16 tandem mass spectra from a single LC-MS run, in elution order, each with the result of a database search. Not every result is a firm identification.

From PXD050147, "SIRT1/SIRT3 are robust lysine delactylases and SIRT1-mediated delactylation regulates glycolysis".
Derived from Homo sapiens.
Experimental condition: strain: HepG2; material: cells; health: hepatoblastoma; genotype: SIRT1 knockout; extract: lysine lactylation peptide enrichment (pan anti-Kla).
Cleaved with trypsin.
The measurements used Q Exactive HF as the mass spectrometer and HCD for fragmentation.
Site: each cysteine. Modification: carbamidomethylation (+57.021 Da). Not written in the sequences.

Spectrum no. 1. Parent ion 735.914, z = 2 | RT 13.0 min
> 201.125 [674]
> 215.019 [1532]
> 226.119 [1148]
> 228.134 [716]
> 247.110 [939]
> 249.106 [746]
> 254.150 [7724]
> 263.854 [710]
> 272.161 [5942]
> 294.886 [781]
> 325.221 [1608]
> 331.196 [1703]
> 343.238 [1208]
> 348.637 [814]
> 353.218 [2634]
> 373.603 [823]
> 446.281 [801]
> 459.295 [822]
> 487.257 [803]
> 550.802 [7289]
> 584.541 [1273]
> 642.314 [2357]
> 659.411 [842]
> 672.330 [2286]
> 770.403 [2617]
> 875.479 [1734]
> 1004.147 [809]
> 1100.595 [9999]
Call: VATVPQSEK[Lactyl]KPSK
P(correct): 0.85
Next best: VATVPQSEKK[Lactyl]PSK (confidence 0.05)
Localization is not certain.
Modified residues: lactylation on K9
Intensity explained: 74%
Bonds covered: 6 of 12
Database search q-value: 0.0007
Protein match: Death-inducer obliterator 1 (DIDO1, Q9BTC0)
Residues: 1231-1243
Protein's organism: Homo sapiens
Peak identities (first sequence):
> 201.125 [674] <TV internal>
> 215.019 [1532] <?>
> 226.119 [1148] <PQ internal>
> 228.134 [716] <?>
> 247.110 [939] <?>
> 249.106 [746] <?>
> 254.150 [7724] <b3-18>
> 263.854 [710] <?>
> 272.161 [5942] <b3>
> 294.886 [781] <?>
> 325.221 [1608] <?>
> 331.196 [1703] <y3>
> 343.238 [1208] <?>
> 348.637 [814] <?>
> 353.218 [2634] <b4-18>
> 373.603 [823] <?>
> 446.281 [801] <?>
> 459.295 [822] <y4>
> 487.257 [803] <?>
> 550.802 [7289] <y9(2+)>
> 584.541 [1273] <?>
> 642.314 [2357] <PQSEK[Lactyl] internal>
> 659.411 [842] <y5>
> 672.330 [2286] <?>
> 770.403 [2617] <PQSEK[Lactyl]K internal>
> 875.479 [1734] <y7>
> 1004.147 [809] <?>
> 1100.595 [9999] <y9>

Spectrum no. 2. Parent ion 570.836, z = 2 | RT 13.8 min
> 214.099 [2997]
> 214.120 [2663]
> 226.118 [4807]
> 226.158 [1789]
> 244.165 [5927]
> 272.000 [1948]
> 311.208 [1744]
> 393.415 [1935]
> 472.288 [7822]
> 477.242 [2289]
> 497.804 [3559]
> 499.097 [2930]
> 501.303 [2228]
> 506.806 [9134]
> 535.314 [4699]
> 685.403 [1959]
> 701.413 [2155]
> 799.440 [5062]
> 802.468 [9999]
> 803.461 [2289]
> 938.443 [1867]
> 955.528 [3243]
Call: AGPLTK[Lactyl]EKPK
P(correct): 0.90
Next best: none
Modified residues: lactylation on K6
Intensity explained: 51%
Bonds covered: 7 of 9
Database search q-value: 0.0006
Protein match: Paxillin (PXN, P49023)
Residues: 194-203
Protein's organism: Homo sapiens
Peak identities:
> 214.099 [2997] <?>
> 214.120 [2663] <?>
> 226.118 [4807] <b3>
> 226.158 [1789] <?>
> 244.165 [5927] <y2>
> 272.000 [1948] <?>
> 311.208 [1744] <?>
> 393.415 [1935] <?>
> 472.288 [7822] <?>
> 477.242 [2289] <?>
> 497.804 [3559] <y8-18(2+)>
> 499.097 [2930] <?>
> 501.303 [2228] <y4>
> 506.806 [9134] <y8(2+)>
> 535.314 [4699] <y9(2+)>
> 685.403 [1959] <?>
> 701.413 [2155] <y5>
> 799.440 [5062] <?>
> 802.468 [9999] <y6>
> 803.461 [2289] <?>
> 938.443 [1867] <?>
> 955.528 [3243] <?>

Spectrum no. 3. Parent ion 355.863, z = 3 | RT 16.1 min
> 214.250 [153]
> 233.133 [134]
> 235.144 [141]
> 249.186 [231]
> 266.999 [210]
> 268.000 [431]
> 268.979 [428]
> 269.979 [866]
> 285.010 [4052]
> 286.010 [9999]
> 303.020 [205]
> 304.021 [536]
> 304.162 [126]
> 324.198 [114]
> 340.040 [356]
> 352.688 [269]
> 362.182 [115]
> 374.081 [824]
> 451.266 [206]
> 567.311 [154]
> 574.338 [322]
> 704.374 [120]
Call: VYVHYK[Lactyl]GK
P(correct): 0.35
Next best: VYVHYKGK[Lactyl] (confidence 0.05)
Localization is not certain.
Peak identities (first sequence):
> 214.250 [153] <?>
> 233.133 [134] <?>
> 235.144 [141] <a2>
> 249.186 [231] <?>
> 266.999 [210] <?>
> 268.000 [431] <?>
> 268.979 [428] <?>
> 269.979 [866] <?>
> 285.010 [4052] <?>
> 286.010 [9999] <?>
> 303.020 [205] <?>
> 304.021 [536] <?>
> 304.162 [126] <?>
> 324.198 [114] <?>
> 340.040 [356] <?>
> 352.688 [269] <y5(2+)>
> 362.182 [115] <?>
> 374.081 [824] <?>
> 451.266 [206] <?>
> 567.311 [154] <y4>
> 574.338 [322] <?>
> 704.374 [120] <y5>

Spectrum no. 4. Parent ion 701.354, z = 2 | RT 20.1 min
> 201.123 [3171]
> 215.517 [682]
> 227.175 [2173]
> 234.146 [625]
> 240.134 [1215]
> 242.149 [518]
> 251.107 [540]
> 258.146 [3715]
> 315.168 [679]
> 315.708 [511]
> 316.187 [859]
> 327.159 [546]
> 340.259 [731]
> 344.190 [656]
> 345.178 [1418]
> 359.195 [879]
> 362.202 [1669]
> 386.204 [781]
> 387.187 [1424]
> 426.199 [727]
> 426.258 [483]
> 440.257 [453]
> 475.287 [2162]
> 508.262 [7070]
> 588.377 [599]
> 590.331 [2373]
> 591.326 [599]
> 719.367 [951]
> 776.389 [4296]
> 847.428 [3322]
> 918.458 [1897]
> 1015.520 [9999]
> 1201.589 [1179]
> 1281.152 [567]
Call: SLGEPAAGEGSAK[Lactyl]R
P(correct): 0.85
Next best: none
Modified residues: lactylation on K13
Intensity explained: 71%
Bonds covered: 8 of 13
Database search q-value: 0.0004
Protein match: Ribonuclease P protein subunit p25 (RPP25, Q9BUL9)
Residues: 172-185
Protein's organism: Homo sapiens
Peak identities:
> 201.123 [3171] <b2>
> 215.517 [682] <?>
> 227.175 [2173] <?>
> 234.146 [625] <?>
> 240.134 [1215] <b3-18>
> 242.149 [518] <?>
> 251.107 [540] <?>
> 258.146 [3715] <b3>
> 315.168 [679] <?>
> 315.708 [511] <?>
> 316.187 [859] <?>
> 327.159 [546] <?>
> 340.259 [731] <?>
> 344.190 [656] <?>
> 345.178 [1418] <?>
> 359.195 [879] <a4>
> 362.202 [1669] <?>
> 386.204 [781] <?>
> 387.187 [1424] <b4>
> 426.199 [727] <PAAGE internal>
> 426.258 [483] <?>
> 440.257 [453] <?>
> 475.287 [2162] <?>
> 508.262 [7070] <y10(2+)>
> 588.377 [599] <?>
> 590.331 [2373] <y5>
> 591.326 [599] <?>
> 719.367 [951] <y6>
> 776.389 [4296] <y7>
> 847.428 [3322] <y8>
> 918.458 [1897] <y9>
> 1015.520 [9999] <y10>
> 1201.589 [1179] <y12>
> 1281.152 [567] <?>

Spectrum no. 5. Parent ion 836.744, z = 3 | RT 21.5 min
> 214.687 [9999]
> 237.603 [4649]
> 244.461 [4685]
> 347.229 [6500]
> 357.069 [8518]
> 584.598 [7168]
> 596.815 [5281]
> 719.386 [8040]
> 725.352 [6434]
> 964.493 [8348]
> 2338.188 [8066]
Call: NEKPTQSVSSPEATSGSTGSVEK[Lactyl]K picked at isotope +1
P(correct): 0.30
Next best: NEKPTQSVSSPEATSGSTGSVEKK[Lactyl] picked at isotope +1 (confidence 0.10)
Localization is not certain.
Peak identities (first sequence):
> 214.687 [9999] <?>
> 237.603 [4649] <?>
> 244.461 [4685] <?>
> 347.229 [6500] <y2>
> 357.069 [8518] <?>
> 584.598 [7168] <?>
> 596.815 [5281] <?>
> 719.386 [8040] <y6>
> 725.352 [6434] <y14(2+)>
> 964.493 [8348] <y9>
> 2338.188 [8066] <?>

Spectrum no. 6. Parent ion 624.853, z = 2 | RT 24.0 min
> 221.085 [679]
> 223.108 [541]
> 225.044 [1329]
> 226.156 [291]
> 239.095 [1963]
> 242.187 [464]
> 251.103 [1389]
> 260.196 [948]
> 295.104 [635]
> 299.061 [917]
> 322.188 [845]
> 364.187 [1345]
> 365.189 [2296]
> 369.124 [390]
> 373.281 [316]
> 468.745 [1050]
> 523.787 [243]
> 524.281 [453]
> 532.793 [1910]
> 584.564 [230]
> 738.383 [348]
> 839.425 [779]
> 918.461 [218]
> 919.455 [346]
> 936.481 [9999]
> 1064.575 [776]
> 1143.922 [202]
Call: AIKPTSK[Lactyl]EFR
P(correct): 0.85
Next best: none
Modified residues: lactylation on K7
Intensity explained: 57%
Bonds covered: 5 of 9
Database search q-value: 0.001
Protein match: Death-inducer obliterator 1 (DIDO1, Q9BTC0)
Residues: 15-24
Protein's organism: Homo sapiens
Peak identities:
> 221.085 [679] <?>
> 223.108 [541] <?>
> 225.044 [1329] <?>
> 226.156 [291] <KP internal>
> 239.095 [1963] <?>
> 242.187 [464] <IK internal>
> 251.103 [1389] <?>
> 260.196 [948] <?>
> 295.104 [635] <?>
> 299.061 [917] <?>
> 322.188 [845] <y2>
> 364.187 [1345] <?>
> 365.189 [2296] <?>
> 369.124 [390] <?>
> 373.281 [316] <?>
> 468.745 [1050] <y7(2+)>
> 523.787 [243] <y8-18(2+)>
> 524.281 [453] <y8-17(2+)>
> 532.793 [1910] <y8(2+)>
> 584.564 [230] <?>
> 738.383 [348] <y5>
> 839.425 [779] <y6>
> 918.461 [218] <y7-18>
> 919.455 [346] <y7-17>
> 936.481 [9999] <y7>
> 1064.575 [776] <y8>
> 1143.922 [202] <?>

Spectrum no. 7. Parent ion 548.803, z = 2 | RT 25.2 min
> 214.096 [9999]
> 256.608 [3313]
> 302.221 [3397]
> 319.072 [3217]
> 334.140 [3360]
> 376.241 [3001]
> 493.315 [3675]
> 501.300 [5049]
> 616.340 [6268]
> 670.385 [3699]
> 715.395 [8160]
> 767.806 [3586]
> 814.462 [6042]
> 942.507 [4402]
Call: GPQVDVK[Lactyl]GPK
P(correct): 0.35
Next best: none
Peak identities:
> 214.096 [9999] <?>
> 256.608 [3313] <?>
> 302.221 [3397] <?>
> 319.072 [3217] <?>
> 334.140 [3360] <?>
> 376.241 [3001] <?>
> 493.315 [3675] <?>
> 501.300 [5049] <y4>
> 616.340 [6268] <?>
> 670.385 [3699] <?>
> 715.395 [8160] <y6>
> 767.806 [3586] <?>
> 814.462 [6042] <y7>
> 942.507 [4402] <y8>

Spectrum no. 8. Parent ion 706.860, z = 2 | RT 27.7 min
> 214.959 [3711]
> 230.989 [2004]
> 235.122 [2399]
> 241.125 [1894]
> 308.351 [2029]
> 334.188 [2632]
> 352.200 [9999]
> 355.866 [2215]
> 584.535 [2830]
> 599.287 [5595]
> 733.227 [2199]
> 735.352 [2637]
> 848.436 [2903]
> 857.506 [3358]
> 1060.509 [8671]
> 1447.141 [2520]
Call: TLHPDLGTDK[Lactyl]DK picked at isotope +1
P(correct): 0.40
Next best: none
Peak identities:
> 214.959 [3711] <?>
> 230.989 [2004] <?>
> 235.122 [2399] <?>
> 241.125 [1894] <?>
> 308.351 [2029] <?>
> 334.188 [2632] <b3-18>
> 352.200 [9999] <b3>
> 355.866 [2215] <?>
> 584.535 [2830] <?>
> 599.287 [5595] <y10(2+)>
> 733.227 [2199] <?>
> 735.352 [2637] <y6>
> 848.436 [2903] <y7>
> 857.506 [3358] <?>
> 1060.509 [8671] <y9>
> 1447.141 [2520] <?>

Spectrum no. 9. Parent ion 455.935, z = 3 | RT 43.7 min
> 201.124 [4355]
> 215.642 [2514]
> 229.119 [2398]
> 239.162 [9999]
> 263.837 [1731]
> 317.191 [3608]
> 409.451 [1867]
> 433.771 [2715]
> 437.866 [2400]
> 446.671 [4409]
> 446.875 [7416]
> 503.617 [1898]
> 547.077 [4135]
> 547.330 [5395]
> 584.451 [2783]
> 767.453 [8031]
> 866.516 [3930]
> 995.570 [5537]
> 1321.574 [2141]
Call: VTAVEVGK[Lactyl]HVVR
P(correct): 0.40
Next best: none
Peak identities:
> 201.124 [4355] <b2>
> 215.642 [2514] <?>
> 229.119 [2398] <?>
> 239.162 [9999] <?>
> 263.837 [1731] <?>
> 317.191 [3608] <?>
> 409.451 [1867] <?>
> 433.771 [2715] <y7(2+)>
> 437.866 [2400] <?>
> 446.671 [4409] <?>
> 446.875 [7416] <?>
> 503.617 [1898] <?>
> 547.077 [4135] <?>
> 547.330 [5395] <?>
> 584.451 [2783] <?>
> 767.453 [8031] <y6>
> 866.516 [3930] <y7>
> 995.570 [5537] <y8>
> 1321.574 [2141] <?>

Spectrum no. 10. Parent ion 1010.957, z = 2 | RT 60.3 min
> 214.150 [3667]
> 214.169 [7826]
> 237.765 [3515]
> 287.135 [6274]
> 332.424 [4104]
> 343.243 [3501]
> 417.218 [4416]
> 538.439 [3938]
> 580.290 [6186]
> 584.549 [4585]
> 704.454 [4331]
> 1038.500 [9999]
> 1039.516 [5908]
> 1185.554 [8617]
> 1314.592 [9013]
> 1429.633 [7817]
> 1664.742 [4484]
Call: GTGAASFDEFGNSK[Lactyl]YQNR
P(correct): 0.40
Next best: none
Peak identities:
> 214.150 [3667] <?>
> 214.169 [7826] <?>
> 237.765 [3515] <?>
> 287.135 [6274] <b4>
> 332.424 [4104] <?>
> 343.243 [3501] <?>
> 417.218 [4416] <y3>
> 538.439 [3938] <?>
> 580.290 [6186] <y4>
> 584.549 [4585] <?>
> 704.454 [4331] <?>
> 1038.500 [9999] <y8>
> 1039.516 [5908] <?>
> 1185.554 [8617] <y9>
> 1314.592 [9013] <y10>
> 1429.633 [7817] <y11>
> 1664.742 [4484] <?>

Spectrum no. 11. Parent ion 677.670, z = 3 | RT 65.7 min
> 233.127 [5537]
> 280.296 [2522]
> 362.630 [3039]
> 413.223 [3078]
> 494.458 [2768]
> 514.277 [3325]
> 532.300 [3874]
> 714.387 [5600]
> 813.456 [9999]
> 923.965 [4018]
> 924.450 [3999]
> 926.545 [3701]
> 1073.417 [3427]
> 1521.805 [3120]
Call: SPYQEFTDHLVK[Lactyl]THTR
P(correct): 0.40
Next best: none
Peak identities:
> 233.127 [5537] <?>
> 280.296 [2522] <?>
> 362.630 [3039] <?>
> 413.223 [3078] <y3>
> 494.458 [2768] <?>
> 514.277 [3325] <y4>
> 532.300 [3874] <y8(2+)>
> 714.387 [5600] <y5>
> 813.456 [9999] <y6>
> 923.965 [4018] <y14(2+)>
> 924.450 [3999] <?>
> 926.545 [3701] <y7>
> 1073.417 [3427] <?>
> 1521.805 [3120] <?>

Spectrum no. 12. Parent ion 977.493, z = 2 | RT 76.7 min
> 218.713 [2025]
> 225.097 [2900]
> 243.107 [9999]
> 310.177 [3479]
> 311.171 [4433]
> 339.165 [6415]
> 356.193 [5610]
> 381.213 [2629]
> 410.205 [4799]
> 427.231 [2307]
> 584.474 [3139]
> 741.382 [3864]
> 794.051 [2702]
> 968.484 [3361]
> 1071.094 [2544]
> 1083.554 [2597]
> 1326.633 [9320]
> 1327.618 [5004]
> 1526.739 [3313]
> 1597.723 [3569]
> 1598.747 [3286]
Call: QNIAK[Lactyl]GWQDVTATSAYK picked at isotope +1
P(correct): 0.40
Next best: none
Peak identities:
> 218.713 [2025] <?>
> 225.097 [2900] <b2-18>
> 243.107 [9999] <b2>
> 310.177 [3479] <y2>
> 311.171 [4433] <?>
> 339.165 [6415] <b3-17>
> 356.193 [5610] <b3>
> 381.213 [2629] <y3>
> 410.205 [4799] <b4-17>
> 427.231 [2307] <b4>
> 584.474 [3139] <?>
> 741.382 [3864] <y7>
> 794.051 [2702] <?>
> 968.484 [3361] <precursor-17(2+)>
> 1071.094 [2544] <?>
> 1083.554 [2597] <?>
> 1326.633 [9320] <y12>
> 1327.618 [5004] <?>
> 1526.739 [3313] <y13>
> 1597.723 [3569] <?>
> 1598.747 [3286] <?>

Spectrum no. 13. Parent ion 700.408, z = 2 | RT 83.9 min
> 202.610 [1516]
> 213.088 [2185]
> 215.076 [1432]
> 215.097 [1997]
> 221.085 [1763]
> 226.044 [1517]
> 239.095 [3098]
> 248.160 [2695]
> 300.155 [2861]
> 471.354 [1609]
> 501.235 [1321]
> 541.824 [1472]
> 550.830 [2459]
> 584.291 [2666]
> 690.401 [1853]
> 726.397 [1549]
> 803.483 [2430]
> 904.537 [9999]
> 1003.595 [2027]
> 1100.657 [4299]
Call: LADPVTLK[Lactyl]IETK
P(correct): 0.85
Next best: none
Modified residues: lactylation on K8
Intensity explained: 64%
Bonds covered: 6 of 11
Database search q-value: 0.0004
Protein match: Msx2-interacting protein (SPEN, Q96T58)
Residues: 2960-2971
Protein's organism: Homo sapiens
Peak identities:
> 202.610 [1516] <?>
> 213.088 [2185] <DP internal>
> 215.076 [1432] <?>
> 215.097 [1997] <?>
> 221.085 [1763] <?>
> 226.044 [1517] <?>
> 239.095 [3098] <?>
> 248.160 [2695] <y2>
> 300.155 [2861] <b3>
> 471.354 [1609] <?>
> 501.235 [1321] <?>
> 541.824 [1472] <y9-18(2+)>
> 550.830 [2459] <y9(2+)>
> 584.291 [2666] <?>
> 690.401 [1853] <y5>
> 726.397 [1549] <?>
> 803.483 [2430] <y6>
> 904.537 [9999] <y7>
> 1003.595 [2027] <y8>
> 1100.657 [4299] <y9>

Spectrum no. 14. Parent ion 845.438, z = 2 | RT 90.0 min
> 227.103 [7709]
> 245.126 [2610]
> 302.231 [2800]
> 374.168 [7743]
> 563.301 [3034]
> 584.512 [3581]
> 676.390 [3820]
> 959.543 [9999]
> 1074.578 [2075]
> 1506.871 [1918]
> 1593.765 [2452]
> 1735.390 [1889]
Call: PEFLEDPSVLTK[Lactyl]DK
P(correct): 0.35
Next best: none
Peak identities:
> 227.103 [7709] <b2>
> 245.126 [2610] <?>
> 302.231 [2800] <?>
> 374.168 [7743] <b3>
> 563.301 [3034] <y4>
> 584.512 [3581] <?>
> 676.390 [3820] <y5>
> 959.543 [9999] <y8>
> 1074.578 [2075] <y9>
> 1506.871 [1918] <?>
> 1593.765 [2452] <?>
> 1735.390 [1889] <?>

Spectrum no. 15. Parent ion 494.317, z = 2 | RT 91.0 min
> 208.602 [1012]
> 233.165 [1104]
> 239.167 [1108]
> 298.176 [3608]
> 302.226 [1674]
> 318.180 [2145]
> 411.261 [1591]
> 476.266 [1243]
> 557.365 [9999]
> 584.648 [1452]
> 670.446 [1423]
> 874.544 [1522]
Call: IGFLPK[Lactyl]IK
P(correct): 0.20
Next best: LGFIPK[Lactyl]LK (confidence 0.20)
I/L variants: identical fragment masses.
Peak identities (first sequence):
> 208.602 [1012] <?>
> 233.165 [1104] <?>
> 239.167 [1108] <?>
> 298.176 [3608] <PK[Lactyl] internal>
> 302.226 [1674] <?>
> 318.180 [2145] <b3>
> 411.261 [1591] <LPK[Lactyl] internal>
> 476.266 [1243] <?>
> 557.365 [9999] <y4>
> 584.648 [1452] <?>
> 670.446 [1423] <y5>
> 874.544 [1522] <y7>

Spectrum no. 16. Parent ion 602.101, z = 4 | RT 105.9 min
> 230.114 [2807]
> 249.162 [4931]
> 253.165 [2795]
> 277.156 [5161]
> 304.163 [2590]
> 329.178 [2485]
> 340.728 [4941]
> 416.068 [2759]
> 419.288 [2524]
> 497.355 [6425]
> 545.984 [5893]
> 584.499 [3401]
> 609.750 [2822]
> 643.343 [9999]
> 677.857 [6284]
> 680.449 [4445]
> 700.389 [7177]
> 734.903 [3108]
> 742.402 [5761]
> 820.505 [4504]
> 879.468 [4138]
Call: IRPIK[Lactyl]ASVITQVFHVPLEER picked at isotope +1
P(correct): 0.40
Next best: none
Peak identities:
> 230.114 [2807] <TQ internal>
> 249.162 [4931] <?>
> 253.165 [2795] <b2-17>
> 277.156 [5161] <?>
> 304.163 [2590] <y2>
> 329.178 [2485] <?>
> 340.728 [4941] <b5(2+)>
> 416.068 [2759] <?>
> 419.288 [2524] <?>
> 497.355 [6425] <?>
> 545.984 [5893] <?>
> 584.499 [3401] <?>
> 609.750 [2822] <?>
> 643.343 [9999] <y5>
> 677.857 [6284] <y11(2+)>
> 680.449 [4445] <b5>
> 700.389 [7177] <?>
> 734.903 [3108] <?>
> 742.402 [5761] <y6>
> 820.505 [4504] <b7-18>
> 879.468 [4138] <y7>